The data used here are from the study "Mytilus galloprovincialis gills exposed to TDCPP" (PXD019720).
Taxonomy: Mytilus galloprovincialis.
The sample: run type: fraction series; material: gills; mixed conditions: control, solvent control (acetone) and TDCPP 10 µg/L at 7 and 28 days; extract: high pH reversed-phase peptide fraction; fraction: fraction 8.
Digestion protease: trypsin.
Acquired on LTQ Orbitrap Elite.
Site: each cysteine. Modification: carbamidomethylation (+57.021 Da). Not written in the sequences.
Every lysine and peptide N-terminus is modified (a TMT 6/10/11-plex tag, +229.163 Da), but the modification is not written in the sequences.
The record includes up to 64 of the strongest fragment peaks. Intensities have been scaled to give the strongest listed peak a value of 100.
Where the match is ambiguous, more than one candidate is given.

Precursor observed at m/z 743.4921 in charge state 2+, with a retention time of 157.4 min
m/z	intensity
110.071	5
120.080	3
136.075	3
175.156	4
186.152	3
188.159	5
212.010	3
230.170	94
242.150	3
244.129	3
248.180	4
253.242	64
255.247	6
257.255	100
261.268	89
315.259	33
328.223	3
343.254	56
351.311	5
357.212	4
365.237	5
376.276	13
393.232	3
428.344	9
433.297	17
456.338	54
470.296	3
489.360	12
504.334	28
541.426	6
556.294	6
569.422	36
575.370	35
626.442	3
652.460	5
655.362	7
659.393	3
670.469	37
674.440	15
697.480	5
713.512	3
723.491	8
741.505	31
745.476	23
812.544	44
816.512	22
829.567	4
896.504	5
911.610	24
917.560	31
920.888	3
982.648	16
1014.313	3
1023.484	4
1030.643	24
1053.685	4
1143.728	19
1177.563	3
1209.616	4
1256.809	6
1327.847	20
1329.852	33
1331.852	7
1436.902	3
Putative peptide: LLLTAAVAAGK - 95%
Chemical formula: C63[13C]8H126N14[15N]2O17 | Error: +0.0 ppm | Matched intensity: 62% | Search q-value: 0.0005 | Measured neutral mass: 1484.970 Da | Stretches of unproven order: none
Ions assigned: intact tag (230.170); b1 (343.254); b2 (456.338); b6 (812.544); b4 (670.469); b3 (569.422); y4 (575.370); a1 (315.259); y8 (917.560); b5 (741.505); y3 (504.334); b7 (911.610); y9 (1030.643); y6 (745.476); y7 (816.512); y10 (1143.728); y2 (433.297); b8 (982.648); y5 (674.440); y1 (376.276); a2 (428.344); b5-H2O (723.491); a3 (541.426); b4-H2O (652.460); b9 (1053.685); int(LTAA) (357.212); int(TAA) (244.129); a5 (713.512); int(LLT) (328.223); int(AAV) (242.150)